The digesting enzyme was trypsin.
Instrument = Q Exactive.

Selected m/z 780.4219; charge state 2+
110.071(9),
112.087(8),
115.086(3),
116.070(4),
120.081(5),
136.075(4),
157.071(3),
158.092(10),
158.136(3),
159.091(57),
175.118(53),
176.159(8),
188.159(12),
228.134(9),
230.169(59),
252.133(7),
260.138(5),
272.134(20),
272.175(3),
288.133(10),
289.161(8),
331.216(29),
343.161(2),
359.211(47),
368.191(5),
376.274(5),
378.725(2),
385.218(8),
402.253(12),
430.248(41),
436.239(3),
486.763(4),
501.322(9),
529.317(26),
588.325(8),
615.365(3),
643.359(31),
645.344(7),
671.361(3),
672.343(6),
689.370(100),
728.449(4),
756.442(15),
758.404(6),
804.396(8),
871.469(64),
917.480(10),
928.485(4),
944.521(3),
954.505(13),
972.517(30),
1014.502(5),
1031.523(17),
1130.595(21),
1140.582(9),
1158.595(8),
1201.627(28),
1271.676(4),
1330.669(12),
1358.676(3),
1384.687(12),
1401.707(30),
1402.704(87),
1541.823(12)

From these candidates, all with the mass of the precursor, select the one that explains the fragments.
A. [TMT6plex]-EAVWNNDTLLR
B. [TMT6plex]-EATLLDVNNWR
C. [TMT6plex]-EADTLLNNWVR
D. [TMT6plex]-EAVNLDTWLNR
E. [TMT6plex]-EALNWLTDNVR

Answer: D, [TMT6plex]-EAVNLDTWLNR. b and y ions matched in the spectrum: 7 for A, 5 for B, 5 for C, 18 for D and 5 for E.

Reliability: confident, 99%
Peak assignments: 175.118 -> y1+ | 289.161 -> y2+ | 588.325 -> y4+ | 689.370 -> y5+ | 804.396 -> y6+ | 917.480 -> y7+ | 1031.523 -> y8+ | 1130.595 -> y9+ | 1201.627 -> y10+ | 359.211 -> b1+ | 430.248 -> b2+ | 529.317 -> b3+ | 643.359 -> b4+ | 756.442 -> b5+ | 871.469 -> b6+ | 972.517 -> b7+ | 1158.595 -> b8+ | 1271.676 -> b9+ | 158.092 -> y1-NH3+ | 272.134 -> y2-NH3+ | 385.218 -> y3-NH3+ | 671.361 -> y5-H2O+ | 672.343 -> y5-NH3+ | 1014.502 -> y8-NH3+ | 954.505 -> b7-H2O+ | 1140.582 -> b8-H2O+ | 331.216 -> a1+ | 501.322 -> a3+ | 615.365 -> a4+ | 728.449 -> a5+ | 944.521 -> a7+ | 228.134 -> internal-NL | 260.138 -> internal-TW-CO | 288.133 -> internal-TW | 343.161 -> internal-NLD | 112.087 -> imm. R-NH3 | 159.091 -> imm. W | 230.169 -> whole tag